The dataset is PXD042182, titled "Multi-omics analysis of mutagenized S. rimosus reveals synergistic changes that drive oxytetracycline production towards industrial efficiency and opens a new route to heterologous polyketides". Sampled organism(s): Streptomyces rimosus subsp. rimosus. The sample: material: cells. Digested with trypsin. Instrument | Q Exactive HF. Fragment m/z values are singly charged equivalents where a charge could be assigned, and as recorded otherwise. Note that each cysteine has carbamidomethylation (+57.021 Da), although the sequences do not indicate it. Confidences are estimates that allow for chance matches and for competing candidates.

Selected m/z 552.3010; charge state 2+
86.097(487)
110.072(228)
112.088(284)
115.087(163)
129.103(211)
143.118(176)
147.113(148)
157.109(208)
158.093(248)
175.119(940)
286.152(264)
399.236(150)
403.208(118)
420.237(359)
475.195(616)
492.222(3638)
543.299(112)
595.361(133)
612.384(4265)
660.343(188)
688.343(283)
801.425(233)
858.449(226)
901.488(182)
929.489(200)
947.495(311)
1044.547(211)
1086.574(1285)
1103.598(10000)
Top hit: RGYDPVLGAR
Reliability: 99%
Mods: none
Mass error: -0.8 ppm
Explained intensity: 88%
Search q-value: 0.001
Protein match: ATP-dependent Clp protease ATP-binding subunit ClpC1 (clpC4, A0ABY3Z1N9)
Location: 759-768
Organism: Streptomyces rimosus
Precursor neutral mass: 1102.587 Da
Order taken from the database: G2-D4, P5-V6
Labelled peaks: y1 (175.119), y6 (612.384), y9 (947.495), b4 (492.222), b6 (688.343), b7 (801.425), b8 (858.449), b9 (929.489), y1-H2O (157.109), y1-NH3 (158.093), y3-NH3 (286.152), y4-NH3 (399.236), y6-NH3 (595.361), b4-NH3 (475.195), a9 (901.488), precursor-H2O++ (543.299), precursor (1103.598), L/I immonium (86.097), R-NH3 immonium (112.088)